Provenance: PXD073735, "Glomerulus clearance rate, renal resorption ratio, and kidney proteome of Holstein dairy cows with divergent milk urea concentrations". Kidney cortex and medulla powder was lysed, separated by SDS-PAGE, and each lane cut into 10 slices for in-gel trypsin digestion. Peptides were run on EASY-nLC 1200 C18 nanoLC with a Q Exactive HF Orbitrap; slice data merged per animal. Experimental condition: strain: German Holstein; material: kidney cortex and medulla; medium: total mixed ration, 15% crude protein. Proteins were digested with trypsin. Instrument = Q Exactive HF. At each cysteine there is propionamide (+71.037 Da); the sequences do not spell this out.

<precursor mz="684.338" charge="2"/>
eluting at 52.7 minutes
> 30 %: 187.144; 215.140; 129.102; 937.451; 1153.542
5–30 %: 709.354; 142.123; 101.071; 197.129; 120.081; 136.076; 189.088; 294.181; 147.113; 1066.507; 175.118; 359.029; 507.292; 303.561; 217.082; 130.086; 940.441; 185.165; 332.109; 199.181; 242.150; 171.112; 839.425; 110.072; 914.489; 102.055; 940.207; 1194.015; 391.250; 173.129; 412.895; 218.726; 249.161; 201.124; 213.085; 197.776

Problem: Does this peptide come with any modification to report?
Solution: The answer is no.

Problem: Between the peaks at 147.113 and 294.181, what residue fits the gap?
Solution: The gap comes to 147.068. The residue that fits is phenylalanine (F), residue mass 147.068.

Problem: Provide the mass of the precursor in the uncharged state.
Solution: M = (m/z − 1.00728) × 2 = 1366.661 Da.

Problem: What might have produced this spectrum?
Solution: LTSEDLSDNVFK
Certainty: confident

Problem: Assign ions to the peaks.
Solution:
147.113 → y1
294.181 → y2
507.292 → y4
709.354 → y6
937.451 → y8
1066.507 → y9
1153.542 → y10
215.140 → b2
129.102 → y1-H2O
130.086 → y1-NH3
197.129 → b2-H2O
187.144 → a2
173.129 → LS-CO internal
189.088 → TS internal
201.124 → LS internal
217.082 → SE internal
332.109 → SED internal
102.055 → imm E
120.081 → imm F

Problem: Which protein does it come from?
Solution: Dimethylglycine dehydrogenase (DMGDH, F1MDJ6), residues 644 to 655.

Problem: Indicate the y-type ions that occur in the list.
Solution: y1, y2, y4, y6, y8, y9 and y10.

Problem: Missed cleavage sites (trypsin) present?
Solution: No missed sites.

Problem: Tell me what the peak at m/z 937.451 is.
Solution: m/z 937.451 corresponds to y8, i.e. the last 8 residues (DLSDNVFK), charge 1+.